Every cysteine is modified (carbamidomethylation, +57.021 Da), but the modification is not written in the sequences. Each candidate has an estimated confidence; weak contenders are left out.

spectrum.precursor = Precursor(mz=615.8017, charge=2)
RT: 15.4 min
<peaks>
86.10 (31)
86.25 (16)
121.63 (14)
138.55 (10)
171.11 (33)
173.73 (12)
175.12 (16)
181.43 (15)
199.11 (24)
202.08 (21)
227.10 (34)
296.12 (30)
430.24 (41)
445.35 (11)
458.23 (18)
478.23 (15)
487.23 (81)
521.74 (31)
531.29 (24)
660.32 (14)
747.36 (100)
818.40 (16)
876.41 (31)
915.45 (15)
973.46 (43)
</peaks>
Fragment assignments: 175.12 [y1 +R]; 430.24 [y4 +PGT]; 531.29 [y5 +T]; 747.36 [y7 +SE]; 876.41 [y8 +E]; 973.46 [y9 +P]; 487.23 [y9++]; 171.11 [b2 +LG]; 478.23 [y9-H2O++]; 521.74 [y10-H2O++]; 199.11 [TP internal]; 227.10 [PE internal]; 86.10 [immonium L/I]
Match: LGSPESETPGTR
Conf.: near certain
Modified residues: none; Theoretical neutral mass: 1229.5888 Da; Mass error: +0.0 ppm; Share of listed intensity explained: 73%; Bonds covered: 7 of 11; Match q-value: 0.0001; From protein: asparagine--tRNA ligase (ASPBRDRAFT_37760, A0A1L9UV53); Protein positions: 137-148; Precursor neutral mass: 1229.589 Da; Order not shown by the fragments: L1-G2, S6-E7, P9-T11

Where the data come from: Sample species: Aspergillus brasiliensis CBS 101740. Sample conditions: strain: CBS 101740; material: conidia; treatment: pulsed light; dose: 1.24 J/cm2. Protease used: trypsin. Mass spectrometer: Q Exactive HF.